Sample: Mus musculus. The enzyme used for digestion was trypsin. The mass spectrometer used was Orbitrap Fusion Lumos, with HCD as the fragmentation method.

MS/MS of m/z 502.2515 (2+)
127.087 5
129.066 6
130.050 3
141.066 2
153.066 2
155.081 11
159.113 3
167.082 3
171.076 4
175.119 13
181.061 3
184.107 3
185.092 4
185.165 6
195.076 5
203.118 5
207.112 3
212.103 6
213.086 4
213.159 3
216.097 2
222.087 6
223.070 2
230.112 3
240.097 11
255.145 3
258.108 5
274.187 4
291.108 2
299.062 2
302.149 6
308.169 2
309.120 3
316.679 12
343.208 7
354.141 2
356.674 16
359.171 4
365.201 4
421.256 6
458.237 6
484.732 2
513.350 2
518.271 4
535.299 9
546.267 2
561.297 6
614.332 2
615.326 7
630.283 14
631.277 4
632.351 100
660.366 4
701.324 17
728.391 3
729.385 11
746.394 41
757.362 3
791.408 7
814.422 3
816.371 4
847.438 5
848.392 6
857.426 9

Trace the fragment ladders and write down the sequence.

The precursor m/z of 502.2515 at charge 2+ translates to a neutral mass of 1002.488 Da.

The y-ion series, read from the C-terminus, with a start of 19.018 (water plus a proton):
y1 175.119: +156.101 = R
y2 274.187: +99.068 = V
y3 421.256: +147.069 = F
y4 535.299: +114.043 = N
y5 632.351: +97.052 = P
y6 746.394: +114.043 = N
y7 847.438: +101.044 = T
Subtract the last y ion from the whole peptide (MH+): 156.06 = N with the terminal +42.01

The matching sequence is (ac)-NTNPNFVR, which has a calculated mass of 1002.488 Da.

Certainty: probable
Peak labels: a1 129.066; y1 175.119; internal NP-CO 184.107; internal NP 212.103; internal TN 216.097; a2 230.112; b2-H2O 240.097; b2 258.108; y2 274.187; y5-NH3++ 308.169; y5++ 316.679; b3-H2O 354.141; internal PNF 359.171; y3 421.256; internal PNFV 458.237; y4-NH3 518.271; y4 535.299; y5-NH3 615.326; y5 632.351; y6 746.394; y7 847.438